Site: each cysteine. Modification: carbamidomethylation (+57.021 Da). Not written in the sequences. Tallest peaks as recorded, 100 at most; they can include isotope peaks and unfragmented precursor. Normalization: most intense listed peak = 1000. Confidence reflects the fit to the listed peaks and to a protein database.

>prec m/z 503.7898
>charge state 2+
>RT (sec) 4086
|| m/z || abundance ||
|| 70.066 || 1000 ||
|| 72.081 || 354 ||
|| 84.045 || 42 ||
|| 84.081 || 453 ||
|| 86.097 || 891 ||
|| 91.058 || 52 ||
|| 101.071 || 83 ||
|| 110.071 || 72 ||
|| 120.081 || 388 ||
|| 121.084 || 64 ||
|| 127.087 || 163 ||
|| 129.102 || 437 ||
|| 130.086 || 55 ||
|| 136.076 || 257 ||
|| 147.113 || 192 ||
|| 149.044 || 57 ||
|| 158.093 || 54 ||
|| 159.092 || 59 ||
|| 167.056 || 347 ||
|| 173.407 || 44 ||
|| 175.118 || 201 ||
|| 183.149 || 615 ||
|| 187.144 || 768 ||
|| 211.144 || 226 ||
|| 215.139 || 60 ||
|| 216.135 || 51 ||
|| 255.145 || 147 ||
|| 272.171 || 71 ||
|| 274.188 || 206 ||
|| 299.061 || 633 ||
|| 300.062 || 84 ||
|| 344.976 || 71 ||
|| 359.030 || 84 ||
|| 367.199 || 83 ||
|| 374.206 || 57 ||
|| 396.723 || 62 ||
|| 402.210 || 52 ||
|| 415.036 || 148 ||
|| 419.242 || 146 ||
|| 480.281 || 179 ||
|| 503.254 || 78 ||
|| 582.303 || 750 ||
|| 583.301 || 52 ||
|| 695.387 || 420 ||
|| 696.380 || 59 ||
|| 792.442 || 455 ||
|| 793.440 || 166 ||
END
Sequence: TLPLYFPR
How sure: 0.99
Calculated monoisotopic mass: 1005.5648 Da; Precursor mass error: +0.3 ppm; Matched intensity: 63%; Bond coverage: 6 of 7; Taxon: Dreissena polymorpha
Matched peaks: 70.066 is immonium P, 86.097 is immonium L/I, 120.081 is immonium F, 121.084 is immonium F iso1, 136.076 is immonium Y, 158.093 is y1-17, 175.118 is y1, 183.149 is internal LP-28, 187.144 is a2, 211.144 is internal LP, 215.139 is b2, 255.145 is y2-17, 272.171 is y2, 374.206 is internal PLY, 396.723 is y6^2, 402.210 is y3-17, 419.242 is y3, 582.303 is y4, 583.301 is y4 iso1, 695.387 is y5, 792.442 is y6, 793.440 is y6 iso1

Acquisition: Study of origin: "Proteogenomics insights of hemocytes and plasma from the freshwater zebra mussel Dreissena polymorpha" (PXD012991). The sample under study is from Dreissena polymorpha. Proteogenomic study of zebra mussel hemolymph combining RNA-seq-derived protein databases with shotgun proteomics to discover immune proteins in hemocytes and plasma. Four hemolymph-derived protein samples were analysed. For digestion, trypsin was used. These spectra were measured on Q Exactive.